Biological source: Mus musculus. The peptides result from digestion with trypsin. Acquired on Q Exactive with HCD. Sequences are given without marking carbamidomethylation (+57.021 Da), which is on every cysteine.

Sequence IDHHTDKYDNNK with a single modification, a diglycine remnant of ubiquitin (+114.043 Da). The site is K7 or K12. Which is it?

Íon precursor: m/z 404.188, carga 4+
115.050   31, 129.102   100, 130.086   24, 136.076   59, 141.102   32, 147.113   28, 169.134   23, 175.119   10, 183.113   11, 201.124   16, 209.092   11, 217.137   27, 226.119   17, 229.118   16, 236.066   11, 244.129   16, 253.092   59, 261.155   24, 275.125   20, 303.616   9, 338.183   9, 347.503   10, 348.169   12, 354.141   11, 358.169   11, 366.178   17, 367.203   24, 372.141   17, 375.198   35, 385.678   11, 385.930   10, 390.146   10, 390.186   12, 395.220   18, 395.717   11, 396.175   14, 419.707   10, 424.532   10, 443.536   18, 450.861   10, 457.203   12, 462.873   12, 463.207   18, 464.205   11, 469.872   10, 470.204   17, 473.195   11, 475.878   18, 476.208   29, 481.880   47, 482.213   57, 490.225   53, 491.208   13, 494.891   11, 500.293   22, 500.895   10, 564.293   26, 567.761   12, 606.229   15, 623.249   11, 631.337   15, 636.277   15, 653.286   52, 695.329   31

The site is K7, that is, IDHHTDK[GG]YDNNK. y1 at 147.113, y4 at 490.225 and y5 at 653.286 will fit K7 but will not fit K12.

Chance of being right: 99%
Marked peaks: 129.102 is y1-H2O | 130.086 is y1-NH3 | 136.076 is imm(Y) | 147.113 is y1 | 201.124 is a2 | 229.118 is b2 | 244.129 is y2-NH3 | 261.155 is y2 | 338.183 is a3 | 348.169 is b3-H2O | 354.141 is int. HTD | 358.169 is y3-NH3 | 366.178 is b3 | 375.198 is y3 | 473.195 is y4-NH3 | 490.225 is y4 | 653.286 is y5